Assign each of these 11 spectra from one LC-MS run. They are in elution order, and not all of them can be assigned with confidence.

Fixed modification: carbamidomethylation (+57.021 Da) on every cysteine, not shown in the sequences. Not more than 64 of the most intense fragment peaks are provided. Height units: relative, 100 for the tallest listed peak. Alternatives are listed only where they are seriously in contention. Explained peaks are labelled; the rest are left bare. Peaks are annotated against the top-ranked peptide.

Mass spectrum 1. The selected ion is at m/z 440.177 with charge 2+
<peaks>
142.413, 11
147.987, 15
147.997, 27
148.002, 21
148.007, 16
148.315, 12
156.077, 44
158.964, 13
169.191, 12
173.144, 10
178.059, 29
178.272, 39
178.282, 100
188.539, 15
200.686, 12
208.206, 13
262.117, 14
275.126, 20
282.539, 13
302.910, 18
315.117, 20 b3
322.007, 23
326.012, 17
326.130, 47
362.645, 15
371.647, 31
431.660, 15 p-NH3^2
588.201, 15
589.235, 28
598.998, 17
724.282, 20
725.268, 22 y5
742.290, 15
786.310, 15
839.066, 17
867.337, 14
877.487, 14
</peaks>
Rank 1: GPCETCR (0.30) / none of these (0.70)

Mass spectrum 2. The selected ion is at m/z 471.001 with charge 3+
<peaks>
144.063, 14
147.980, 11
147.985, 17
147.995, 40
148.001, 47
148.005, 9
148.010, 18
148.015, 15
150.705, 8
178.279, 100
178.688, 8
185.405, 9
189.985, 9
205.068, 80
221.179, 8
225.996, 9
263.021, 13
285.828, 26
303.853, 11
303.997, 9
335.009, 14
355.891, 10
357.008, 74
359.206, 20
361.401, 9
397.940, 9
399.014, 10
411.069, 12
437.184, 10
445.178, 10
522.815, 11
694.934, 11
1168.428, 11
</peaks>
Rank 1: not identified

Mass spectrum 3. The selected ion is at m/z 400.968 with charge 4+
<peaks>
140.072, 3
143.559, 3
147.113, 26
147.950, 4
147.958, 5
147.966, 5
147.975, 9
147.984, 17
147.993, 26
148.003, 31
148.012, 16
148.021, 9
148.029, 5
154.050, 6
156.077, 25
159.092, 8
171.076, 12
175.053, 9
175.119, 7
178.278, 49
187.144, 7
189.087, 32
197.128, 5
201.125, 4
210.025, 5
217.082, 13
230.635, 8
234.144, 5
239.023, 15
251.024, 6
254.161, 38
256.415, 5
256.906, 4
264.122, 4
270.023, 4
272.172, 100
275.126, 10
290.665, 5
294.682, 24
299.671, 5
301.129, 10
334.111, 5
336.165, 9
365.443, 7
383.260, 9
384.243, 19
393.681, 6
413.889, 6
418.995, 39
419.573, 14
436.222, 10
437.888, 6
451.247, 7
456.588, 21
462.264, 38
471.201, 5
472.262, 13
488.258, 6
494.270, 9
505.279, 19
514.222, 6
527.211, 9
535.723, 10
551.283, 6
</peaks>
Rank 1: no confident match

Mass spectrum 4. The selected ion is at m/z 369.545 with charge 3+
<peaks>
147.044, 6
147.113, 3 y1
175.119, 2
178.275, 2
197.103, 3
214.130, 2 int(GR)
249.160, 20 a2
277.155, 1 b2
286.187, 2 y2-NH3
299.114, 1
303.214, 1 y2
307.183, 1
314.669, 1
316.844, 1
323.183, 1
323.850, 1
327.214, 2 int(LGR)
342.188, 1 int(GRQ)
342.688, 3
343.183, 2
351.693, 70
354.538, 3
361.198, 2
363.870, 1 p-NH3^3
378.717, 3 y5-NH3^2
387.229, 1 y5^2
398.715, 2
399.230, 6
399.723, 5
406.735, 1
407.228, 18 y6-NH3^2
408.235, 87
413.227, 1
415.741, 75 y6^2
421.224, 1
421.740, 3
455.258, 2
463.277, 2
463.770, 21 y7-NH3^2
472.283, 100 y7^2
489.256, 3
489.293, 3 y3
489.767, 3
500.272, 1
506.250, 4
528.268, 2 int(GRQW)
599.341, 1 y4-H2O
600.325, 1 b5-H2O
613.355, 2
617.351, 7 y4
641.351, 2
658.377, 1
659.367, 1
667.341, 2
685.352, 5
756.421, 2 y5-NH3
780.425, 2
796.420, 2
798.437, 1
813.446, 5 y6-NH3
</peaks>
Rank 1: YLGRQWRK (0.99)
Calculated mass: 1105.6145 Da | Explained intensity: 54% | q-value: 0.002

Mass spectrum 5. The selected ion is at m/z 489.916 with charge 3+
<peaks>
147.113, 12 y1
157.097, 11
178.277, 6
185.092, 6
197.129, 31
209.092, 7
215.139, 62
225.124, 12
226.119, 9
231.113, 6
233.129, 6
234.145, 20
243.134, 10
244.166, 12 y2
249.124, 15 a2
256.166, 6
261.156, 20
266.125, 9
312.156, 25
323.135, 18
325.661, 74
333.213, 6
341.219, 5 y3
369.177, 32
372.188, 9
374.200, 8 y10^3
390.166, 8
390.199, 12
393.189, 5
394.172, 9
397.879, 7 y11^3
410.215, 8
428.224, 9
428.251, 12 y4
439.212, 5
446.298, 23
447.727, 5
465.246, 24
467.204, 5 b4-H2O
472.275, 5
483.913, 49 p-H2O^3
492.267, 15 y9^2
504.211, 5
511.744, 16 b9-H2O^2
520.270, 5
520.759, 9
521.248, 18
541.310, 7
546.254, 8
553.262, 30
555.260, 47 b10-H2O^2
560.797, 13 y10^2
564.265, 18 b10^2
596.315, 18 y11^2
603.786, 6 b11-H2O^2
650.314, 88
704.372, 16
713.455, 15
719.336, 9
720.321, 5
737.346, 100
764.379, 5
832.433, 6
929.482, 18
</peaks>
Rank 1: EFAHVNRADSPPK (0.98)
Calculated mass: 1466.7266 Da | Explained intensity: 24% | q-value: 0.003 | Species: Homo sapiens
Probable second peptide in the scan: QPNAQPQYLHGSK, 3+, precursor 489.92. Ions: b2 226.119, y2 234.145, y4 428.224, y5 541.310, y6 704.372, y7 832.433, y8 929.482

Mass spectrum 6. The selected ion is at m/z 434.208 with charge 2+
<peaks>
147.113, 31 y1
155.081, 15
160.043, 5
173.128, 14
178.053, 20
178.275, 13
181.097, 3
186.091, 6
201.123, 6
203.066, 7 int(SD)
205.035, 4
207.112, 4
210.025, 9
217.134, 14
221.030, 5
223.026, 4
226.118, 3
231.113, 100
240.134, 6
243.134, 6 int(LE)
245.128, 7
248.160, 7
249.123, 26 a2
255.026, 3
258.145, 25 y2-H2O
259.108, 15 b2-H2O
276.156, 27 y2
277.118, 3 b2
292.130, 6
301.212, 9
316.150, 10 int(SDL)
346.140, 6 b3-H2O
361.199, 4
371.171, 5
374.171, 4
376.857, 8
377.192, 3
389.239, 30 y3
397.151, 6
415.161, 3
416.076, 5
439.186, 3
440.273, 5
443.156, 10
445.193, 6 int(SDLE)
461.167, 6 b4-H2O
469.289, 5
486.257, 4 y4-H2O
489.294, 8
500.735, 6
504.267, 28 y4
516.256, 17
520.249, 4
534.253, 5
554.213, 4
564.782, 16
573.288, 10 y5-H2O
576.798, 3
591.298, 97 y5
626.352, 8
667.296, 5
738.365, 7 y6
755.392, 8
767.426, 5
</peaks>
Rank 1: EFSDLEK (0.98)
Calculated mass: 866.4022 Da | Explained intensity: 45% | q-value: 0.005 | Species: Homo sapiens

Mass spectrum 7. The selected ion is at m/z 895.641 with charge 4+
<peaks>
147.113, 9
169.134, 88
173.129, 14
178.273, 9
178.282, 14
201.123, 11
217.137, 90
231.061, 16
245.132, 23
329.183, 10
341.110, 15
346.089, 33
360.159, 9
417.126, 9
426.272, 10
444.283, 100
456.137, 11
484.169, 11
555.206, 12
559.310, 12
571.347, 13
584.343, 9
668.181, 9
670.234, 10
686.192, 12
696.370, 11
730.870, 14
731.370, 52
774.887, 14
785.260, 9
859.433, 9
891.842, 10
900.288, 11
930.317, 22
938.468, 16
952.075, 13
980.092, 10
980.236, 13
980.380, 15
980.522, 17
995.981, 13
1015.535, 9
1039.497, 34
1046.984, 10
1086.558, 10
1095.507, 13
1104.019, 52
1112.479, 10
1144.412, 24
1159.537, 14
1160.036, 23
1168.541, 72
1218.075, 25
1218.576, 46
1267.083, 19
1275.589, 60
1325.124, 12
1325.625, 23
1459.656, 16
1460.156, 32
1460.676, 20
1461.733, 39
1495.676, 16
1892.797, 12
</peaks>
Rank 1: none found

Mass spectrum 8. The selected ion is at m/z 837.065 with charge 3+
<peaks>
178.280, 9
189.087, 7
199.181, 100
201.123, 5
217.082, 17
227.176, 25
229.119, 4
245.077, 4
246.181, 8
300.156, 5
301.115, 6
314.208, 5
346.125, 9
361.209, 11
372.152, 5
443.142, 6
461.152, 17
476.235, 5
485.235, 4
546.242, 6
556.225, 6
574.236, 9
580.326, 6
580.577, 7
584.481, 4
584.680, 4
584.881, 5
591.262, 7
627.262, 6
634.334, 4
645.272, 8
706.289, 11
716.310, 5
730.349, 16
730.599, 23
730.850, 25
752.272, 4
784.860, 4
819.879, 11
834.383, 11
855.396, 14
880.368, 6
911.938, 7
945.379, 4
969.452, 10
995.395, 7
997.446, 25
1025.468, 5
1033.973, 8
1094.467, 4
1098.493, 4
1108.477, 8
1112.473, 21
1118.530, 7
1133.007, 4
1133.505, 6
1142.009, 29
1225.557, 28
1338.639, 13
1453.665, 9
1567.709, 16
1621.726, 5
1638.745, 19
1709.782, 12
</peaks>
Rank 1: none found

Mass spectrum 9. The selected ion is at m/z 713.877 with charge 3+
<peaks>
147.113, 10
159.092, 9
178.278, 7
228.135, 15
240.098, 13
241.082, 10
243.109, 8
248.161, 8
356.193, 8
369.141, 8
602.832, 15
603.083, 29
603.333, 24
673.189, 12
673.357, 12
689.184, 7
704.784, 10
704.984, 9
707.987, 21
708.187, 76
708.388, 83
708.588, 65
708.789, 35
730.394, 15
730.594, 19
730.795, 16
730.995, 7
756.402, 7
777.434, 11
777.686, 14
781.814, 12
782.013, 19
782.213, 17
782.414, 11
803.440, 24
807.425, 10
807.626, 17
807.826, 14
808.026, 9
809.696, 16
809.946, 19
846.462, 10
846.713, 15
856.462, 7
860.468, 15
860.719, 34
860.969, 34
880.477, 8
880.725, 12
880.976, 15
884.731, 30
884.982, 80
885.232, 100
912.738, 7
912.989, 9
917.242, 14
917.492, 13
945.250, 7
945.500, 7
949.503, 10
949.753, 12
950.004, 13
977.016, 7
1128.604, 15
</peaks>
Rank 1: unidentified

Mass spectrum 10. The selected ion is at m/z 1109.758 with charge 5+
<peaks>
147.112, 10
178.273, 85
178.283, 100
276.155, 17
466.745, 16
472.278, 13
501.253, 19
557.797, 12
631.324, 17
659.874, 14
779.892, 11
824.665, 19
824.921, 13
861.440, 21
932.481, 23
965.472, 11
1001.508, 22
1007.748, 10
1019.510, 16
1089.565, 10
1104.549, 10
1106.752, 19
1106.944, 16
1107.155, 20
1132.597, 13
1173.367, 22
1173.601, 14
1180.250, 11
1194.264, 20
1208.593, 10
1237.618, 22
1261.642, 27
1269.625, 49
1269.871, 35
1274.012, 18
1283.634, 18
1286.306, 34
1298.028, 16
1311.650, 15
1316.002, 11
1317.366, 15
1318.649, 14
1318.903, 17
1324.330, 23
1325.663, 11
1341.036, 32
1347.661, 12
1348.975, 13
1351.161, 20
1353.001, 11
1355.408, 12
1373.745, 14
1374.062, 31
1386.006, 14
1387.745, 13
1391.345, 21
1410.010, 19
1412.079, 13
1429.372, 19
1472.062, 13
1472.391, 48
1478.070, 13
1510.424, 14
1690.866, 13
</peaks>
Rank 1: no reliable match

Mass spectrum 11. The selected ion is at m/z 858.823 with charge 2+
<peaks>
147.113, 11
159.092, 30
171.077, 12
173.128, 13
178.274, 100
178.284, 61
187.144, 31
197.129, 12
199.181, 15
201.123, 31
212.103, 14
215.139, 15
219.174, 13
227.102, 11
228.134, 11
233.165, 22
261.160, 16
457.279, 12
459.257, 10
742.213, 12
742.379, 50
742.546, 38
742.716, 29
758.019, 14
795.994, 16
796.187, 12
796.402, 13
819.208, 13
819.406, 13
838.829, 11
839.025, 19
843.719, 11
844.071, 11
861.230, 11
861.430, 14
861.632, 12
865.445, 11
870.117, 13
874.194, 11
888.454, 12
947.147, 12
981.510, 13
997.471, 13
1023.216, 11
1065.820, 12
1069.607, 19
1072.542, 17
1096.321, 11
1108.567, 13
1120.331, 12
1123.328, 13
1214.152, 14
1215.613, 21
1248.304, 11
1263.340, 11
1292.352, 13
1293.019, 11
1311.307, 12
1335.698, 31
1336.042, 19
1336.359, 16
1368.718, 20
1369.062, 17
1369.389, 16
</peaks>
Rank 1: no peptide assigned

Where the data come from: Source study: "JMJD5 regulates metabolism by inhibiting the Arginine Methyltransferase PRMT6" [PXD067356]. The study's record names Homo sapiens and Mus musculus. Recorded for this sample: genotype: JMJD5 catalytically dead mutant. Enzyme used for proteolysis: trypsin. Instrument: Orbitrap Fusion Lumos; fragmentation: HCD.